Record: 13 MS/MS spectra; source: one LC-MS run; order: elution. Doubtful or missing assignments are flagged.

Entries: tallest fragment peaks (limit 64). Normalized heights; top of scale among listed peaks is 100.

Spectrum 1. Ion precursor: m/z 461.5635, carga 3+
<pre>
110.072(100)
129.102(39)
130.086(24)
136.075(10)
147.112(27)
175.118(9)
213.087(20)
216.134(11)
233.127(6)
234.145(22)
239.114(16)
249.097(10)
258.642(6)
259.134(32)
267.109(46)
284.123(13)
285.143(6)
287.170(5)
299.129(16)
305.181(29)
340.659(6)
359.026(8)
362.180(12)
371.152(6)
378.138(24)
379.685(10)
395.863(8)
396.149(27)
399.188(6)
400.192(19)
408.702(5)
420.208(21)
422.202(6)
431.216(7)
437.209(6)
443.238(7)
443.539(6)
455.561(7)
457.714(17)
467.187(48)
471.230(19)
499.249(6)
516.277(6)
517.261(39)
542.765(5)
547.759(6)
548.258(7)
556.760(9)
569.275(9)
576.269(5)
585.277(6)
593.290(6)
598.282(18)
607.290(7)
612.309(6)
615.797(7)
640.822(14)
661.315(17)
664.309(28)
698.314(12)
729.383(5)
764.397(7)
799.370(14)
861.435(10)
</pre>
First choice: RDQALTEEH(+57.02)AR (possible); else RDQALTEE(+57.02)HAR (unlikely)
Neutral mass: 1381.669 Da
Peak labels (best match):
Imm-H 110.07
b(3) 400.19
b(4) 471.23
y(6) 799.37
y(5) 698.31
y(4) 569.28
y(1) 175.12
precursor-H2O^3 455.56
y(9)-NH3^2 iso1 548.26
y(9)-NH3^2 547.76
b(7)-NH3^2 399.19
y(4)^2 285.14
y(5)-H2O^2 340.66

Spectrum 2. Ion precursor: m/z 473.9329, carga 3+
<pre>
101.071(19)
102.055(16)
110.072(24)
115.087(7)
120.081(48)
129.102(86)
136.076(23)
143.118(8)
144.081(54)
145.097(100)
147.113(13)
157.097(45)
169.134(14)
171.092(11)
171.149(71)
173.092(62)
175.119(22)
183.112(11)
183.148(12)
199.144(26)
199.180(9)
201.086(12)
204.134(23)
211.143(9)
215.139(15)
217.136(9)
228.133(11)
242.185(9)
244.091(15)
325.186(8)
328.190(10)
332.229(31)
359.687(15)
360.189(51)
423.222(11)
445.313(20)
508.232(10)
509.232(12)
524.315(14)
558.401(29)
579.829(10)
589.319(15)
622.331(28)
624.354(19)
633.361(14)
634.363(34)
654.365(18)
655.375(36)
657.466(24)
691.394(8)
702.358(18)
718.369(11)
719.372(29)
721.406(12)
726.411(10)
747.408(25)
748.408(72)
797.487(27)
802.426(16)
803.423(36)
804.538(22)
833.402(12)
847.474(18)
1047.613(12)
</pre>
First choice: TAAENEFVLLK(+57.02)K (likely)
Neutral mass: 1418.777 Da
Peak labels:
a(2) 145.10
y(1)-H2O 129.10
b(2) 173.09
Imm-F 120.08
y(2) 332.23
y(4) 558.40
y(5) 657.47
y(6) 804.54
y(3) 445.31
y(10)^2 624.35
Imm-E 102.06
y(8)^2 524.32
y(1) 147.11
y(8) 1047.61
y(9)-H2O^2 579.83

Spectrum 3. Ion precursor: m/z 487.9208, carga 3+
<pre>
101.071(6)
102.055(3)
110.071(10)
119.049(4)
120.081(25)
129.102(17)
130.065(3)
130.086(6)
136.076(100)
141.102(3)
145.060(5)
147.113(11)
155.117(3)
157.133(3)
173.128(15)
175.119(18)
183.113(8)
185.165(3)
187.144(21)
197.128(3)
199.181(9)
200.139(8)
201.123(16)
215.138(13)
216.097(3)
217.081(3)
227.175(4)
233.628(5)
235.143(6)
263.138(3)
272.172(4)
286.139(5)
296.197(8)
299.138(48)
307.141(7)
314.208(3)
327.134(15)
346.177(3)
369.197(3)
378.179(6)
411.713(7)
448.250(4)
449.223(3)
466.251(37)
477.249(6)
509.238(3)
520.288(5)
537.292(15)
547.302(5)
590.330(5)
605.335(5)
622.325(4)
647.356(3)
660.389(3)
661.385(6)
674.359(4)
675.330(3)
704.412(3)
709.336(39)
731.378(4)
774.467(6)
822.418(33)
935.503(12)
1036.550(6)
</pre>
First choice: YYVTIID(+57.02)APGHR (likely)
Neutral mass: 1460.741 Da
Peak labels:
Imm-Y 136.08
a(2) 299.14
y(6) 709.34
y(4) 466.25
y(7) 822.42
internal-TI-CO 187.14
y(1) 175.12
internal-VT 201.12
internal-VT-CO 173.13
b(2) 327.13
y(5) 537.29
internal-TI 215.14
y(8) 935.50
Imm-H 110.07
internal-II-CO 199.18
internal-VTI-H2O 296.20
internal-VT-H2O 183.11
y(7)^2 411.71
y(9) 1036.55
internal-YV-CO 235.14
y(4)^2 233.63
internal-ID(+57.02) 286.14
precursor^2 731.38
b(5)-H2O 622.33
internal-II 227.18
y(3) 369.20
internal-YV 263.14
internal-TI-H2O 197.13
b(4)-H2O 509.24
y(4)-NH3 449.22
internal-VTI 314.21

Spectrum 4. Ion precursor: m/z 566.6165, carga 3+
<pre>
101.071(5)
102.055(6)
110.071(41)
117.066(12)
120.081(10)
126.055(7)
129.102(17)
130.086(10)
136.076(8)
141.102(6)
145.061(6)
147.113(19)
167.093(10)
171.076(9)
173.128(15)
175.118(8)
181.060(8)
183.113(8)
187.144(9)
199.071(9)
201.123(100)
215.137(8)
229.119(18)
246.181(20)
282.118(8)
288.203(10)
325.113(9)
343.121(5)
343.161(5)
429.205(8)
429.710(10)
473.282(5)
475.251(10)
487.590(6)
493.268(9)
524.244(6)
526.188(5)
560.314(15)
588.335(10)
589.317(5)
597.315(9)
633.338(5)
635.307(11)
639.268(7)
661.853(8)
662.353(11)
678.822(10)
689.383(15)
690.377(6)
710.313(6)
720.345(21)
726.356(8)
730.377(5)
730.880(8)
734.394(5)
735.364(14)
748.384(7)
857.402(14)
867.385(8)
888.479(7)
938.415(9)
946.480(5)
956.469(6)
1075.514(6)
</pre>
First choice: DLLSH(+57.02)EDAATLNDVK (possible); else DLLSHE(+57.02)DAATLNDVK (unlikely)
Neutral mass: 1696.828 Da
Peak labels (best match):
a(2) 201.12
Imm-H 110.07
y(2) 246.18
y(1) 147.11
b(2) 229.12
y(1)-H2O 129.10
y(6) 689.38
y(13)^2 735.36
y(11)^2 635.31
y(12)^2 678.82
y(4) 475.25
y(1)-NH3 130.09
y(5) 588.34
internal-TL-CO 187.14
b(8) 938.42
internal-TL 215.14
internal-SH(+57.02) 282.12
y(13)-H2O^2 726.36
b(7) 867.39
Imm-E 102.06
internal-LSH(+57.02)E 524.24
internal-LND 343.16
y(9) 946.48
internal-SH(+57.02)ED 526.19

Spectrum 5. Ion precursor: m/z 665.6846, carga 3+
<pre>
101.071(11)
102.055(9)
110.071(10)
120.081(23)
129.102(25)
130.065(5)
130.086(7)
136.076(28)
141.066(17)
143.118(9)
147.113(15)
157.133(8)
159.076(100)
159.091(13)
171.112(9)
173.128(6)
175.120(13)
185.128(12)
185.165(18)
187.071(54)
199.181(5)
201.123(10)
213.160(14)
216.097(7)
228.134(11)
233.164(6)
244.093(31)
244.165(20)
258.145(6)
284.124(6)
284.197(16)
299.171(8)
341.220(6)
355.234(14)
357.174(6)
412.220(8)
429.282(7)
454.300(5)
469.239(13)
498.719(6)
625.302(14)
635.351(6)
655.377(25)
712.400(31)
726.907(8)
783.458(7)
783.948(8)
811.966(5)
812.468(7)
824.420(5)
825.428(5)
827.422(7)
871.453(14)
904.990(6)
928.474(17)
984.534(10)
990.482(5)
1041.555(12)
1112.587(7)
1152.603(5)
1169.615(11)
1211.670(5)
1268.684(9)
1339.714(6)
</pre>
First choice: DAGEGLLAVQITD(+57.02)PEGKPK (unlikely); else DAGEGLLAVQITDPE(+57.02)GKPK (unlikely); else DAGEGLLAVQITDPEGK(+57.02)PK (unlikely)
Neutral mass: 1994.032 Da
Peak labels (best match):
a(2) 159.08
b(2) 187.07
b(3) 244.09
y(6) 655.38
y(1)-H2O 129.10
y(2) 244.17
y(8) 928.47
internal-GLL 284.20
y(1) 147.11
y(3)-NH3 355.23
internal-LA 185.13
y(9) 1041.56
y(10) 1169.62
internal-VQ 228.13
Imm-Q 101.07
Imm-E 102.06
internal-GL 171.11
y(11) 1268.68
internal-GL-CO 143.12
internal-LA-CO 157.13
internal-PEGK 412.22
y(13)^2 726.91
internal-AVQ 299.17
a(3) 216.10
y(15)^2 iso1 812.47
y(7) 827.42
y(1)-NH3 130.09
y(4) 429.28
internal-GEGL 357.17
internal-PEG 284.12
internal-VQI 341.22
y(12) 1339.71
y(17)^2 904.99
y(15)^2 811.97

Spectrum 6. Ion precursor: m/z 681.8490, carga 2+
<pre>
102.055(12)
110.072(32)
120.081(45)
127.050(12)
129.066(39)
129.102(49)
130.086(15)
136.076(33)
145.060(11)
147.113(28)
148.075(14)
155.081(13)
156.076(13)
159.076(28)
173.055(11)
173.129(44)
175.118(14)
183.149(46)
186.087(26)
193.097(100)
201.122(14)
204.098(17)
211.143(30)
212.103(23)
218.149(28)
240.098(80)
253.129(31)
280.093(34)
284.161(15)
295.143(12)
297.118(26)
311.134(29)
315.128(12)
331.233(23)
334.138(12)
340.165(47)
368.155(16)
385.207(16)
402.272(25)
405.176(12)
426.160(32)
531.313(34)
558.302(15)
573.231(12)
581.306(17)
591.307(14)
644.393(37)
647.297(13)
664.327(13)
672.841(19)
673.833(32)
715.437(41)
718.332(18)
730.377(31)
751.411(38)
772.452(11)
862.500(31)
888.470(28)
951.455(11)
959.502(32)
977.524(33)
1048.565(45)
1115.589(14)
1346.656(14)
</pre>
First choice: E(+57.02)QADFAIEALAK (possible); else (+57.02)-EQADFAIEALAK (unlikely); else (+57.02)-EQADFALEALAK (unlikely)
Neutral mass: 1361.683 Da
Peak labels (best match):
y(1)-H2O 129.10
Imm-F 120.08
y(10) 1048.57
y(7) 715.44
y(6) 644.39
y(5) 531.31
y(9) 977.52
y(8) 862.50
a(1) 159.08
y(1) 147.11
y(2) 218.15
b(2)-H2O 297.12
y(4) 402.27
y(3) 331.23
precursor-H2O^2 672.84
b(3)-H2O 368.16
internal-AIEA 385.21
y(1)-NH3 130.09
y(2)-NH3 201.12
internal-ADF 334.14
Imm-E 102.06
internal-ADFA 405.18
b(2) 315.13

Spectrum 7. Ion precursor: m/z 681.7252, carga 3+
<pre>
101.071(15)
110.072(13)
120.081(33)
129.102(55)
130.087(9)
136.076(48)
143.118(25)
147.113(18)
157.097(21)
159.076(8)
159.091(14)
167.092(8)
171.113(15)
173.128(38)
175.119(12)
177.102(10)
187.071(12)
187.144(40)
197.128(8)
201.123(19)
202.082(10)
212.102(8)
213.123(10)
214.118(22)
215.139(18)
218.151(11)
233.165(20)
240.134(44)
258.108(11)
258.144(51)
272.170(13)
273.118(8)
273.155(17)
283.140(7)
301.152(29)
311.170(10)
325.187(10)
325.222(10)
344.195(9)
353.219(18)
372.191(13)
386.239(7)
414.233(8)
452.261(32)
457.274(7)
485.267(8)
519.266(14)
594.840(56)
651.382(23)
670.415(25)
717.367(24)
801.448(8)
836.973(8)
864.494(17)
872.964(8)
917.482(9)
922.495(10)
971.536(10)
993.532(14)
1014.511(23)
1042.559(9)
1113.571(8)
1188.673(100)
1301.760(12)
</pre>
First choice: GVTIASGGVLPNIH(+57.02)PELLAK (likely)
Neutral mass: 2042.154 Da
Peak labels:
y(10) 1188.67
y(10)^2 594.84
a(2) 129.10
b(3) 258.14
b(3)-H2O 240.13
internal-TI-CO 187.14
internal-SGGV 301.15
y(6) 670.42
y(11)^2 651.38
internal-GGV 214.12
b(2) 157.10
y(2)-NH3 201.12
y(1) 147.11
internal-TI 215.14
b(4)-H2O 353.22
y(7) 864.49
internal-PNIH(+57.02) 519.27
Imm-H 110.07
y(11) 1301.76
y(2) 218.15
internal-SGG 202.08
internal-LPN 325.19
y(1)-NH3 130.09
y(15)^2 801.45
internal-PN 212.10
internal-TI-H2O 197.13
internal-ASGG 273.12
y(16)^2 836.97
internal-AS 159.08

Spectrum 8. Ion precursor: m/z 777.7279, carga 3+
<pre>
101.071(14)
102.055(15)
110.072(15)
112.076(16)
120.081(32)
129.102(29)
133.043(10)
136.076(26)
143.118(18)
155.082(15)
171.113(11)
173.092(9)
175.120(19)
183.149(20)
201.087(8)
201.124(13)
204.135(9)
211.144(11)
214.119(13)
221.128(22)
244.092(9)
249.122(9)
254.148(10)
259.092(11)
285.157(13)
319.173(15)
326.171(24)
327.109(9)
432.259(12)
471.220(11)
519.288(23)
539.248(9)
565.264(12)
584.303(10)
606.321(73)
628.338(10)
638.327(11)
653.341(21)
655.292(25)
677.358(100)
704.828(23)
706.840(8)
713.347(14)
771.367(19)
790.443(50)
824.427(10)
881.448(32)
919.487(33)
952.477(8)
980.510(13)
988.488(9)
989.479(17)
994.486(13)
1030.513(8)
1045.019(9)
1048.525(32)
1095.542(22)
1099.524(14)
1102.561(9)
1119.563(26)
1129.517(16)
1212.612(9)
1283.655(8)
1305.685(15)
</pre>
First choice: K(+27.99)QADLEKEELAEELASSLSGR (possible); else (+27.99)-KQADLEKEELAEELASSLSGR (unlikely)
Neutral mass: 2330.162 Da
Peak labels (best match):
y(7) 677.36
y(6) 606.32
y(8) 790.44
y(9) 919.49
y(10) 1048.53
a(1) 129.10
y(11) 1119.56
y(5) 519.29
y(1) 175.12
b(13)^2 771.37
Imm-E 102.06
y(3) 319.17
b(9) 1099.52
Imm-Q 101.07
b(6) 713.35
internal-SL 201.12
b(2) 285.16
y(4) 432.26
internal-EE 259.09
b(4) 471.22
b(5) 584.30
y(18)^2 988.49
b(10) 1212.61
internal-AE-CO 173.09
b(8)-H2O 952.48
b(12)^2 706.84
b(11) 1283.66
y(10)-H2O 1030.51
internal-AE 201.09

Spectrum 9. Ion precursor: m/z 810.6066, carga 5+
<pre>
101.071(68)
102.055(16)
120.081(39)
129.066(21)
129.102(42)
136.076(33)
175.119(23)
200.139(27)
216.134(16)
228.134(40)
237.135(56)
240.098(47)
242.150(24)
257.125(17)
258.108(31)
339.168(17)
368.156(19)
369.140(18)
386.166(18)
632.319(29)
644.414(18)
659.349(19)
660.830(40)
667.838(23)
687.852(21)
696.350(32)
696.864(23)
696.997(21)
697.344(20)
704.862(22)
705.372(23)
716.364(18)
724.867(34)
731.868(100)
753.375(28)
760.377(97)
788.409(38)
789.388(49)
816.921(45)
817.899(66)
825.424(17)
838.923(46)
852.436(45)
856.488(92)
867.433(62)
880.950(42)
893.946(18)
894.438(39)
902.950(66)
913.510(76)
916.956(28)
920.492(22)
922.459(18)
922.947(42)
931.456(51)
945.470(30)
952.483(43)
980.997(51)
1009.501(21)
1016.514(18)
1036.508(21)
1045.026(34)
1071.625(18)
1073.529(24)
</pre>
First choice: VHEE(+57.02)EIRELQAQLQEQQVQVEMDMSKPDLTAALR (unlikely); else VHEEE(+57.02)IRELQAQLQEQQVQVEMDMSKPDLTAALR (unlikely); else VHE(+57.02)EEIRELQAQLQEQQVQVEMDMSKPDLTAALR (unlikely); else VHEEEIRE(+57.02)LQAQLQEQQVQVEMDMSKPDLTAALR (unlikely)
Neutral mass: 4047.997 Da
Peak labels (best match):
b(12)^2 760.38
y(8) 856.49
Imm-Q 101.07
y(16)^2 902.95
b(2) 237.14
y(14)^2 789.39
y(15)^2 838.92
b(13)^2 816.92
y(17)^2 952.48
b(14)^2 880.95
b(10)^2 660.83
y(16)-NH3^2 894.44
y(13)^2 724.87
b(11)^2 696.35
b(15)^2 945.47
b(17)^2 1073.53
y(1) 175.12
b(16)^2 1009.50
y(12)^2 659.35
internal-QEQ-H2O 368.16
y(18)^2 1016.51
y(10) 1071.63
y(16)-H2O^2 893.95
internal-QEQ 386.17
y(6) 644.41
Imm-E 102.06

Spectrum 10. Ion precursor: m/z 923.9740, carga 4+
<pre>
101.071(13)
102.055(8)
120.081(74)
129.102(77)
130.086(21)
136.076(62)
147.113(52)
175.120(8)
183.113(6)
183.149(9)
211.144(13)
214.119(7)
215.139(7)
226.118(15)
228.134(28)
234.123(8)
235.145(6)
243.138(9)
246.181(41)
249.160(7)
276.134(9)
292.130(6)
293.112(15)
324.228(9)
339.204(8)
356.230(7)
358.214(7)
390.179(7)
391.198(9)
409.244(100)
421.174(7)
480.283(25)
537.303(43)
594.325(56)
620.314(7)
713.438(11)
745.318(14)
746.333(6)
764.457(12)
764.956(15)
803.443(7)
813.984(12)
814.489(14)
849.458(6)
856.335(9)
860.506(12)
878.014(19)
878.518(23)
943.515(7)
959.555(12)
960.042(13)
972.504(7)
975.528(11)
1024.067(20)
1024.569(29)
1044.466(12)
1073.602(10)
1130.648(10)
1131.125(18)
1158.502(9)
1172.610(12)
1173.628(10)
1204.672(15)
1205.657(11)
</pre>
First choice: LNKPFLFDTKPLIVQYEVNFQNGIEC(+47.98)GGAYVK (probable)
Mods: trioxidation on C26
Precursor error: +2.0 ppm
Explained intensity: 83%
Bonds covered: 20 of 31
Neutral mass: 3691.867 Da
Residues whose order the peaks leave open: L1-N2, P4-L6, T9-K10, P11-I13, Y16-E17, N19-Q21, G23-E25
Peak labels:
y(3) 409.24
y(1)-H2O 129.10
Imm-F 120.08
Imm-Y 136.08
y(6) 594.33
y(1) 147.11
y(5) 537.30
y(2) 246.18
b(17)^2 iso1 1024.57
b(2) 228.13
y(4) 480.28
b(15)^2 iso1 878.52
y(1)-NH3 130.09
b(17)^2 1024.07
b(15)^2 878.01
b(13)^2 iso1 764.96
internal-YE 293.11
b(10) 1204.67
y(7) 745.32
b(14)^2 iso1 814.49
Imm-Q 101.07
internal-PL 211.14
b(13)^2 764.46
b(7) 860.51
y(10) 1044.47
b(14)^2 813.98
b(6) 713.44
b(8) 975.53
b(18)^2 1073.60
y(11) 1158.50
internal-VQY 391.20
internal-PL-CO 183.15
internal-FQ 276.13
internal-PLI 324.23
Imm-E 102.06
b(3)-NH3 339.20
internal-VN 214.12
b(3) 356.23
internal-PFL 358.21
internal-QYE 421.17
internal-NFQ 390.18
internal-QY 292.13

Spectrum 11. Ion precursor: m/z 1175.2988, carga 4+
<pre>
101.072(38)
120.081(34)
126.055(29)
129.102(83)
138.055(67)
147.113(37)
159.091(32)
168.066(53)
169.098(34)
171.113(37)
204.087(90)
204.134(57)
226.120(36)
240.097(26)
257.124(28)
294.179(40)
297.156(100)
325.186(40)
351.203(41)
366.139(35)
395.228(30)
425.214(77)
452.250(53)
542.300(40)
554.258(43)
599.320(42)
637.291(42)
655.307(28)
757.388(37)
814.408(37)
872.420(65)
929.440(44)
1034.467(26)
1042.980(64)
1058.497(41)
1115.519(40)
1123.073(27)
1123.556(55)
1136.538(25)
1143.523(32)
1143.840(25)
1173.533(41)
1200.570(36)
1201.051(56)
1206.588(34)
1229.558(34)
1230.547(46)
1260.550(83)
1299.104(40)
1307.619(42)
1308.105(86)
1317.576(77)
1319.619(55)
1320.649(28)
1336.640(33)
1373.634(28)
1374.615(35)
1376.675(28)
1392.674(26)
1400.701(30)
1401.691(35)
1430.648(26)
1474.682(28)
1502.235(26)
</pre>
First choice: no confident match
Neutral mass: 4697.166 Da

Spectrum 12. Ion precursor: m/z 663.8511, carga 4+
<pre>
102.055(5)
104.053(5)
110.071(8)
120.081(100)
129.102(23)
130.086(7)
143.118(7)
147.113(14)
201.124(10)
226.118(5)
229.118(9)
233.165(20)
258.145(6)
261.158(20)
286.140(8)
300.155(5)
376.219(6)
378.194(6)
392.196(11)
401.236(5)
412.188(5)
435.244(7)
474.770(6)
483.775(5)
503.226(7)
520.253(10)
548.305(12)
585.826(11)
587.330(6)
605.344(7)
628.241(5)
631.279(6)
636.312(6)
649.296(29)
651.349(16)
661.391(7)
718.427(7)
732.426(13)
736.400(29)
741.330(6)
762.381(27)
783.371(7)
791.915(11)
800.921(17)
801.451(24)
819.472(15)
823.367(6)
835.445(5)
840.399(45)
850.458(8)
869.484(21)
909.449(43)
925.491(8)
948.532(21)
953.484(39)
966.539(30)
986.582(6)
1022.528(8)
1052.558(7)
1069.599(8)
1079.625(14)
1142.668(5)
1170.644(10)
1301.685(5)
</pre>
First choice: VIH(+57.02)DNFGIVEGLMTTVHAITATQK (possible); else (+57.02)-VIHDNFGIVEGLMTTVHAITATQK (unlikely); else VIHD(+57.02)NFGIVEGLMTTVHAITATQK (unlikely)
Neutral mass: 2651.375 Da
Peak labels (best match):
Imm-F 120.08
b(7) 840.40
b(8) 953.48
y(14)^2 736.40
y(1)-H2O 129.10
y(8) 869.48
y(15)^2 800.92
y(12)^2 651.35
y(1) 147.11
y(7) 732.43
y(5) 548.31
b(6)^2 392.20
y(11)^2 585.83
y(15)-H2O^2 791.92
y(11) 1170.64
internal-TV 201.12
internal-VE 229.12
a(8) 925.49
y(16)^2 850.46
Imm-H 110.07
internal-VEG 286.14
y(10) 1069.60
y(8)^2 435.24
b(9) 1052.56
y(1)-NH3 130.09
b(6) 783.37
y(6) 661.39
b(5) 636.31
b(7)-NH3 823.37
y(3) 376.22
y(2)-NH3 258.15
internal-EGL 300.16
y(12) 1301.69
b(7)-NH3^2 412.19
Imm-E 102.06
Imm-M 104.05

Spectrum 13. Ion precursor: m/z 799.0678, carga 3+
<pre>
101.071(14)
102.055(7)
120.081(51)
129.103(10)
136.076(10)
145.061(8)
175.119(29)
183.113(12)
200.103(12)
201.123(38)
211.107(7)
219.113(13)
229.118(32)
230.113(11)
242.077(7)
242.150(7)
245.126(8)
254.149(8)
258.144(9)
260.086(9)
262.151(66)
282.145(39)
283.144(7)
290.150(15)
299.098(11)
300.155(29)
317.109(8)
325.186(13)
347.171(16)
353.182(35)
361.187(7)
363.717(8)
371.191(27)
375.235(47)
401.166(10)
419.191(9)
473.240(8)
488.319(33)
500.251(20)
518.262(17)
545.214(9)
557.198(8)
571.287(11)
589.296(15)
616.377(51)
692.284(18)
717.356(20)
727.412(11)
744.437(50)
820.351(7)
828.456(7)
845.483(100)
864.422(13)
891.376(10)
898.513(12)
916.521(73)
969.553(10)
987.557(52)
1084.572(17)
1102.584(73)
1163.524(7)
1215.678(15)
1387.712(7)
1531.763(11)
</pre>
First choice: EVAAFAQFGSD(+57.02)LDAATQQLLSR (probable)
Mods: carbamidomethylation on D11
Precursor error: +0.0 ppm
Explained intensity: 89%
Bonds covered: 19 of 21
Neutral mass: 2394.182 Da
Residues whose order the peaks leave open: E1-V2, G9-S10
Peak labels:
y(7) 845.48
y(10) 1102.58
y(8) 916.52
y(2) 262.15
y(9) 987.56
y(5) 616.38
Imm-F 120.08
y(6) 744.44
y(3) 375.24
b(3)-H2O 282.15
a(2) 201.12
b(4)-H2O 353.18
y(4) 488.32
b(2) 229.12
y(1) 175.12
b(3) 300.16
b(4) 371.19
b(5)-H2O 500.25
b(7) 717.36
b(5) 518.26
y(10)-H2O 1084.57
internal-FAQ 347.17
b(6) 589.30
y(11) 1215.68
internal-AAF 290.15
Imm-Q 101.07
internal-AF 219.11
b(8) 864.42
y(8)-H2O 898.51
internal-AQ 200.10
y(6)-NH3 727.41
internal-GSD(+57.02)-H2O 299.10
internal-TQ 230.11
b(6)-H2O 571.29
y(14) 1531.76
internal-D(+57.02)LD 401.17
y(9)-H2O 969.55
internal-SD(+57.02) 260.09
internal-GS 145.06
internal-GSD(+57.02) 317.11
y(6)-H2O^2 363.72
y(2)-NH3 245.13
internal-SD(+57.02)-H2O 242.08
internal-QL 242.15
y(12) 1387.71
internal-AAFA 361.19
a(1) 102.06
y(7)-NH3 828.46
b(2)-H2O 211.11

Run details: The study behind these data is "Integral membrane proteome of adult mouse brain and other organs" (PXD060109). The sample originates from Mus musculus. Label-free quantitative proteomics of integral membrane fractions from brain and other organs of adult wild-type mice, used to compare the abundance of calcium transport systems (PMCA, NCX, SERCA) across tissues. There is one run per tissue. Recorded for this sample: genotype: wild type; material: bladder; extract: integral membrane fraction (carbonate-extracted); time: adult. The protease here was trypsin.